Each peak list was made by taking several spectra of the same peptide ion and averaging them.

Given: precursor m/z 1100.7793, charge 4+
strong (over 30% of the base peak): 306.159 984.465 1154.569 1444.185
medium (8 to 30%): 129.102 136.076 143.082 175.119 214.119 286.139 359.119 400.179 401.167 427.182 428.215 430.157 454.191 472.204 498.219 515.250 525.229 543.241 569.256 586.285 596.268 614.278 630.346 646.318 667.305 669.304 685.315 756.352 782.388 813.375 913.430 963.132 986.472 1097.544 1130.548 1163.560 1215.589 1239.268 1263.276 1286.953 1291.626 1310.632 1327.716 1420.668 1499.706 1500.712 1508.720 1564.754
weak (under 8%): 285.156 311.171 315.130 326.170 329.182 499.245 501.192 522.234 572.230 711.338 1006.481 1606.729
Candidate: DGIDAAAAAGVTC[Carbamidomethyl]VIQPGGSIRDDEVIAAADEHGIAMLFTDMR
Match confidence: 0.99
Other contenders: none found
Calculated monoisotopic mass: 4399.0883 Da; Matched intensity: 71%; Backbone bonds with an ion: 23 of 42; Organism: Escherichia coli; Stretches of unproven order: D1-I3, T12-V14, I15-Q16, P17-A29, A30-D31, T40-D41
Fragment annotation: [(143.082, "int. AA"), (175.119, "y1"), (214.119, "int. AAA"), (285.156, "int. AAAA"), (286.139, "b3"), (306.159, "y2"), (329.182, "int. AGVT"), (401.167, "b4"), (454.191, "b5-H2O"), (472.204, "b5"), (515.250, "a6"), (522.234, "y4"), (525.229, "b6-H2O"), (543.241, "b6"), (586.285, "a7"), (596.268, "b7-H2O"), (614.278, "b7"), (646.318, "y11 2+"), (667.305, "b8-H2O"), (669.304, "y5"), (685.315, "b8"), (756.352, "b9"), (782.388, "y6"), (813.375, "b10"), (913.430, "y7"), (963.132, "y27 3+"), (984.465, "y8"), (1097.544, "y9"), (1154.569, "y10"), (1163.560, "y32 3+"), (1215.589, "y34 3+"), (1239.268, "y35 3+"), (1291.626, "y11"), (1420.668, "y12"), (1444.185, "y27 2+"), (1499.706, "y28-NH3 2+"), (1564.754, "y29 2+"), (1606.729, "y14")]

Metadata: The sample comes from Escherichia coli. The fragmentation method was HCD.